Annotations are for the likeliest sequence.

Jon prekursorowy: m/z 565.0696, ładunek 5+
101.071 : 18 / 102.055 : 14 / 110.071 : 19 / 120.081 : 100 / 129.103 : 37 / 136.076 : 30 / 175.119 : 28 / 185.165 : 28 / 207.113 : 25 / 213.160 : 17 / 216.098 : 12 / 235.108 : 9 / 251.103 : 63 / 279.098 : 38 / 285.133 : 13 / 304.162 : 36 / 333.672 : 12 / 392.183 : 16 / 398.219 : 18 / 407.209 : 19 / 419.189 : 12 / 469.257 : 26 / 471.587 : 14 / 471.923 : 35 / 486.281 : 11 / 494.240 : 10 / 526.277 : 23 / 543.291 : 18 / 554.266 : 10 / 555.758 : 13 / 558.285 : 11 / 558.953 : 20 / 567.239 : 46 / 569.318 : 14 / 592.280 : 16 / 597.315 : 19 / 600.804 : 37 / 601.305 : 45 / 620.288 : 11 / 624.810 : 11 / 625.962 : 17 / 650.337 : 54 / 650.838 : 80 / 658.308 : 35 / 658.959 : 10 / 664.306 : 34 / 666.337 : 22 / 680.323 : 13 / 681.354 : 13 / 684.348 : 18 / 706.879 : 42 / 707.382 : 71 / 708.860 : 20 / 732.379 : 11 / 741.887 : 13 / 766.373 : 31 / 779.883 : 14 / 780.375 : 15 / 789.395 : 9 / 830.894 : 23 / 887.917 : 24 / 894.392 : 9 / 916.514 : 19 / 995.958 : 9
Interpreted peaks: 175.119 y1, 304.162 y2, 419.189 y3, 708.860 y12^2+, 766.373 y13^2+, 830.894 y14^2+, 554.266 y14^3+, 887.917 y15^2+, 592.280 y15^3+, 625.962 y16^3+, 995.958 y17^2+, 664.306 y17^3+, 285.133 b2, 398.219 b3, 469.257 b4, 597.315 b5, 684.348 b6, 666.337 b6-18, 333.672 b6-18^2+, 407.209 b7-18^2+, 569.318 a5, 101.071 Imm-Q, 102.055 Imm-E, 110.071 Imm-H, 120.081 Imm-F
Suggested sequence: HFLAQSFN[+0.9840]TNEDTAEKLRSPDDER 0.60; alternatively HFLAQSFNTNEDTAEKLRSPDDER selected as M+1 0.30
Precursor neutral mass: 2820.312 Da

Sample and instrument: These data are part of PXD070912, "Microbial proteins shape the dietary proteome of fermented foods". Experimental condition: material: tempeh; extract: SDS lysate, S-Trap tryptic peptides. Protease: trypsin. The instrument was Orbitrap Exploris 480, and the fragmentation method was HCD.